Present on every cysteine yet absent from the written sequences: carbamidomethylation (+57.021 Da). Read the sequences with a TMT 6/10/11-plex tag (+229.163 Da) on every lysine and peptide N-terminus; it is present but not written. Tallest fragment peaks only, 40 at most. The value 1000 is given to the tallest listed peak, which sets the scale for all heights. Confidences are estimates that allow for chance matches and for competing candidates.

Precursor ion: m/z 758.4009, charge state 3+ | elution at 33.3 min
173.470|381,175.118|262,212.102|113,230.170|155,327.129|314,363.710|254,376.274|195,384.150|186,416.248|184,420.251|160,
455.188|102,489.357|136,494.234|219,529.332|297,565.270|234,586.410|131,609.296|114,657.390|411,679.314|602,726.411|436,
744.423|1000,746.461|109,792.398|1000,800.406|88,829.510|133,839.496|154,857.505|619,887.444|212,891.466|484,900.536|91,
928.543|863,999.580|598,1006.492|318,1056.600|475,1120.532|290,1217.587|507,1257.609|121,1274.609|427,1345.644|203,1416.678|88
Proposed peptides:
#1 WIQSLAAGPNDVLNAGFDR: confident
Mods: only the fixed ones; Calculated monoisotopic mass: 2272.1803 Da; Mass error: +0.2 ppm; Bonds covered: 16 of 18; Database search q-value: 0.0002; Measured neutral mass: 2272.181 Da
Assignments: 175.118 y1 | 212.102 internal PN | 230.170 tag ion | 327.129 internal PND | 384.150 internal GPND | 416.248 b1 | 494.234 y4 | 529.332 b2 | 565.270 y5 | 609.296 y11++ | 657.390 b3 | 679.314 y6 | 726.411 b4-H2O | 744.423 b4 | 792.398 y7 | 829.510 a5 | 839.496 b5-H2O | 857.505 b5 | 891.466 y8 | 928.543 b6 | 999.580 b7 | 1006.492 y9 | 1056.600 b8 | 1120.532 y10 | 1217.587 y11 | 1274.609 y12 | 1345.644 y13 | 1416.678 y14

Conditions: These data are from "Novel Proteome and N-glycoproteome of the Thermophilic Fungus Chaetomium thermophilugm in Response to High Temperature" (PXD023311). Source organism: Thermochaetoides thermophila. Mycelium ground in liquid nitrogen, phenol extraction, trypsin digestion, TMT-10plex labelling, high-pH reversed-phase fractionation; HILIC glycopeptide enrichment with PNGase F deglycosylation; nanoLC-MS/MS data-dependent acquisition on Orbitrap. Experimental condition: strain: CGMCC 3.17990; material: mycelium; medium: CCM medium; time: 3 days growth; temperature: 30, 50 and 55 °C mixed in one TMT set; fraction: 14. Proteolysis: trypsin. Spectra from Q Exactive Plus, fragmentation method HCD.